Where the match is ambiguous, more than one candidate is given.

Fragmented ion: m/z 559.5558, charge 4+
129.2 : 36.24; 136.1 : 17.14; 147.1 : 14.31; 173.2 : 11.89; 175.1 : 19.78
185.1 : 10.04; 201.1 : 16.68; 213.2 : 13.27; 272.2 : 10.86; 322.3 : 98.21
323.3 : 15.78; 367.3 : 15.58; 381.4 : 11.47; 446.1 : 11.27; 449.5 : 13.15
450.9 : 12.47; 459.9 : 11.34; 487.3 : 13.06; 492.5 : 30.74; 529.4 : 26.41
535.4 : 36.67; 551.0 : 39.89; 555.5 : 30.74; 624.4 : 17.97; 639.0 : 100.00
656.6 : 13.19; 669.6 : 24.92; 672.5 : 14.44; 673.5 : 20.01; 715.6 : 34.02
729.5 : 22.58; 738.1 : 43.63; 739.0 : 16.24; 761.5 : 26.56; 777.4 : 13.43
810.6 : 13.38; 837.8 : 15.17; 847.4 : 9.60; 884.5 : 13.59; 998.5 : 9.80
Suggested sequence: LRGPSLHHGRPHLGSVPDFR, probability 0.90
Modifications: none
Elemental formula: C99H155N35O25
Monoisotopic mass: 2234.1933 Da
Precursor error: +0.3 ppm
Explained intensity: 54%
Backbone bonds with an ion: 8 of 19
Taxon: Mus musculus
Peak assignments:
  175.1 y1
  322.3 y2
  381.4 b7^2
  446.1 y8^2
  487.3 b13^3
  492.5 y13^3
  535.4 b15^3
  555.5 parent-H2O^4
  624.4 b6
  639.0 b18^3
  669.6 y12^2
  673.5 b12^2
  738.1 y13^2
  761.5 b7
  777.4 y7

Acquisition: The sample was prepared from Mus musculus. Conditions of this sample: strain: TX1072 female embryonic stem cell line or derived clone; material: embryonic stem cell nuclear extract; extract: anti-FLAG immunoprecipitation, on-bead digest. Protease used: trypsin. The mass spectrometer used was Orbitrap Fusion, with HCD as the fragmentation method. MS2 resolution: low (0.5 m/z tolerance).